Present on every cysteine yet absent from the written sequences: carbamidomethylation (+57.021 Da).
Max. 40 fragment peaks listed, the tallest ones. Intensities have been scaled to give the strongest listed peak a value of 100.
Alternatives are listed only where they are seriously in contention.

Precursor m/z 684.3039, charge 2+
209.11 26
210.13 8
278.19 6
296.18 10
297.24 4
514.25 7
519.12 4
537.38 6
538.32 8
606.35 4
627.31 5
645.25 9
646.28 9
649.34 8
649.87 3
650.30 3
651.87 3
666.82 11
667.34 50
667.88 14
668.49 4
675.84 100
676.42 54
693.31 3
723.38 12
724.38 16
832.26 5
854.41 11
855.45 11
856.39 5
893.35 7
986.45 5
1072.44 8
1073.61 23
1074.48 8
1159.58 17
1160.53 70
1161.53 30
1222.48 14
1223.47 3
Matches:
  AHSSMMGEGYAVK 99%
Formula: C57H90N16O19S2 | Monoisotopic mass: 1366.6010 Da | Share of listed intensity explained: 19% | Source protein: Phosphoglycerate kinase (AB1Y20_015805, A0AB34K1V0) | Location: 174-186 | Organism: Prymnesium parvum | Neutral mass: 1366.593 Da
Labelled peaks: b2+ = 209.11 | y11+ = 1159.58 | y7+ = 723.38 | y8+ = 854.41 | b3+ = 296.18 | b6+ = 645.25 | y10+ = 1072.44 | b5+ = 514.25 | b3-H2O+ = 278.19 | y5+ = 537.38 | b6-H2O+ = 627.31

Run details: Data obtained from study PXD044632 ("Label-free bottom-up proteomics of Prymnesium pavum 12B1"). Source species: Prymnesium parvum. Conditions of this sample: strain: 12B1; material: lyophilized cell pellet; extract: tryptic peptides (urea/SDS lysate). The enzyme used for digestion was trypsin. Mass spectrometer Orbitrap Fusion, fragmentation CID. Low-resolution MS/MS; allow 0.5 m/z on fragment masses.